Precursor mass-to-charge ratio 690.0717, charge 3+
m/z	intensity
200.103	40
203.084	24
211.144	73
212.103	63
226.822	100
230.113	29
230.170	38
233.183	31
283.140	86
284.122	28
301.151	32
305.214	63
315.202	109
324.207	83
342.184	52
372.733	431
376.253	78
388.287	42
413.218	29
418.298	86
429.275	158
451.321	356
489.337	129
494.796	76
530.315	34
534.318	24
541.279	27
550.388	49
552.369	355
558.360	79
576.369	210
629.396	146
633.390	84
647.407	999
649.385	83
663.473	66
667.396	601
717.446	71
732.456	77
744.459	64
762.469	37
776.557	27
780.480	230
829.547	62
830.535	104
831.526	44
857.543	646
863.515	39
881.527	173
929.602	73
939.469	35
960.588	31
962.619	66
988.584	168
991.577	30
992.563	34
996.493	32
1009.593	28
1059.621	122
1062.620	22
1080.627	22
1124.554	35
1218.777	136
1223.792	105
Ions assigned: {"451.321": "y1 +K[TMTpro]", "552.369": "y2 +T", "667.396": "y3 +D", "780.480": "y4 +I", "881.527": "y5 +T", "1009.593": "y6 +Q", "1080.627": "y7 +A", "376.253": "b1 +[TMTpro]-A", "489.337": "b2 +L", "576.369": "b3 +S", "647.407": "b4 +A", "744.459": "b5 +P", "857.543": "b6 +L", "988.584": "b7 +M", "1059.621": "b8 +A", "649.385": "y3-H2O", "762.469": "y4-H2O", "863.515": "y5-H2O", "991.577": "y6-H2O", "992.563": "y6-NH3", "1062.620": "y7-H2O", "558.360": "b3-H2O", "629.396": "b4-H2O", "829.547": "a6", "960.588": "a7", "200.103": "internal-AQ", "203.084": "internal-MA", "211.144": "internal-PL", "212.103": "internal-QT-H2O", "230.113": "internal-QT", "283.140": "internal-AQT-H2O", "301.151": "internal-AQT", "342.184": "internal-PLM", "541.279": "internal-PLMAQ", "305.214": "cleaved tag"}
Candidates, best first: {"[TMTpro]-ALSAPLMAQTIDTK[TMTpro]": "99%"}
PTMs: a TMTpro tag on the N-terminus and a TMTpro tag on K14
Molecular formula: C79[13C]14H160N18[15N]4O27S
Intensity explained: 70%
Cleavages seen: 13 of 13
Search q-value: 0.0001
From protein: Adventurous gliding motility protein U (Bd2374, Q6MKL4)
Residues: 768-781

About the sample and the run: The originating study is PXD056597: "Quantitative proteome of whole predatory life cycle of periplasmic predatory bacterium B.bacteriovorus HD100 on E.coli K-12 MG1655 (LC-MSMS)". Source organism: Bdellovibrio bacteriovorus HD100. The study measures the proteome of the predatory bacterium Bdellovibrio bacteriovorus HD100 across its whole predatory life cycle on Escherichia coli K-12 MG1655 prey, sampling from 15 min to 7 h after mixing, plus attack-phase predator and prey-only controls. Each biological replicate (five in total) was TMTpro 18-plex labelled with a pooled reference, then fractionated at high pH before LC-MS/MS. Conditions of this sample: strain: HD100 and K-12 MG1655; material: cell pellet; genotype: wild type; medium: Ca/HEPES buffer. The peptides result from digestion with trypsin. Analysis was carried out on Orbitrap Fusion Lumos.